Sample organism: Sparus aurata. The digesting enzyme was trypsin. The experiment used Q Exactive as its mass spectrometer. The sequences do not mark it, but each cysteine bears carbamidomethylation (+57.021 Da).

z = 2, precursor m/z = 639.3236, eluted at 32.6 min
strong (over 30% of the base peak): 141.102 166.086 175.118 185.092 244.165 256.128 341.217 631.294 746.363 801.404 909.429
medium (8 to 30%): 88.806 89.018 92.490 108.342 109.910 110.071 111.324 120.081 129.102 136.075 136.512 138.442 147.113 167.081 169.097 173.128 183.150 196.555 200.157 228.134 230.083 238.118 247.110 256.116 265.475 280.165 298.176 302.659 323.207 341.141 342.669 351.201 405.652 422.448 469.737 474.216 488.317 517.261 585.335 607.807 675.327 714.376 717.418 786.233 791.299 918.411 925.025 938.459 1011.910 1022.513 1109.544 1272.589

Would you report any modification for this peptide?
No, nothing to report.

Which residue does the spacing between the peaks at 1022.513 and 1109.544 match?
Spacing 87.031 -> serine (S), residue mass 87.032.

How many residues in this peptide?
The peptide has 12 residues.

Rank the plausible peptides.
1. APSIYATNSEPK | near certain, 99%

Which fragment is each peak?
[(129.102, "y1-H2O"), (136.075, "Y immonium"), (141.102, "a2"), (147.113, "y1"), (169.097, "b2"), (228.134, "a3"), (238.118, "b3-H2O"), (244.165, "y2"), (256.128, "b3"), (280.165, "internal PSI-H2O"), (298.176, "internal PSI"), (351.201, "b4-H2O"), (675.327, "y6"), (746.363, "y7"), (909.429, "y8"), (1022.513, "y9"), (1109.544, "y10")]

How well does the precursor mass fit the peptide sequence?
By calculation the m/z is 639.3222, which means an error of +2.1 ppm.